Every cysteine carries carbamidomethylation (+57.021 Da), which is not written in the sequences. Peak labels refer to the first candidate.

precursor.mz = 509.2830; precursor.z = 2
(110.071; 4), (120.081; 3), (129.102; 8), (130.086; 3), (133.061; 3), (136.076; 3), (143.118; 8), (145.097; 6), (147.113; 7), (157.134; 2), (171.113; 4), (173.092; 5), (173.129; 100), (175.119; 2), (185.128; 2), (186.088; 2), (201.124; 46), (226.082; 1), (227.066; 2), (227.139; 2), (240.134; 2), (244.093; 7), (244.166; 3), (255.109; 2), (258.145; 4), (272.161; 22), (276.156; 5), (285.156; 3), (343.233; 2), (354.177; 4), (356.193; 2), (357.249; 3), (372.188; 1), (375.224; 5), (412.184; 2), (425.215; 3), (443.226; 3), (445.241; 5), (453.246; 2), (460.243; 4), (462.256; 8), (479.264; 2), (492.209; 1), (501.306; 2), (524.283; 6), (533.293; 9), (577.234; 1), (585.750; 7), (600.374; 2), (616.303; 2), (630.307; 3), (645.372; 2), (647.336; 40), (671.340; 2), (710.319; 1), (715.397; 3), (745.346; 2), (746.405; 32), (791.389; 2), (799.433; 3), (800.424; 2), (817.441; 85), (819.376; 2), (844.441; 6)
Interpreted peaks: 147.11 y1 +K | 276.16 y2 +E | 375.22 y3 +V | 462.26 y4 +S | 533.29 y5 +A | 647.34 y6 +N | 746.41 y7 +V | 817.44 y8 +A | 201.12 b2 +SL | 272.16 b3 +A | 129.10 y1-H2O | 130.09 y1-NH3 | 258.15 y2-H2O | 630.31 y6-NH3 | 799.43 y8-H2O | 173.13 a2 | 244.17 a3 | 143.12 internal-AV-CO | 157.13 internal-LA-CO | 171.11 internal-AV | 185.13 internal-LA | 186.09 internal-NA | 285.16 internal-AVN | 356.19 internal-AVNA | 372.19 internal-VNAS
Rank 1: SLAVNASVEK
Assignment confidence: confident
PTMs: none
Formula: C43H76N12O16
Monoisotopic mass: 1016.5502 Da
Error: +1.2 ppm
Intensity explained: 78%
Bond coverage: 8 of 9
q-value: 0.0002
From protein: Probable helicase senataxin (Setx, A2AKX3)
Protein's organism: Mus musculus
Probably mixed in: TAEDVGSPLK/2 at m/z 508.77, with 173.09 b2 | 357.25 y3 | 501.31 y5 | 600.37 y6 | 715.40 y7 | 844.44 y8

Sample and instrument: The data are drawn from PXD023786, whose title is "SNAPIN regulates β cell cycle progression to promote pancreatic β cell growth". In terms of species, the sample is from Mus musculus. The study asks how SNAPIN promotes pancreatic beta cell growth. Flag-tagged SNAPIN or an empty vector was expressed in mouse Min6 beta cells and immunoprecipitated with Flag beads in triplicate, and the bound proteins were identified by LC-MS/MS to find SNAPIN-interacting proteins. Sample conditions: strain: Min6; material: pancreatic beta cell line cells; treatment: anti-Flag pull-down; extract: Flag immunoprecipitation eluate. Protease: trypsin. Instrument: Orbitrap Fusion Lumos (fragmentation by HCD).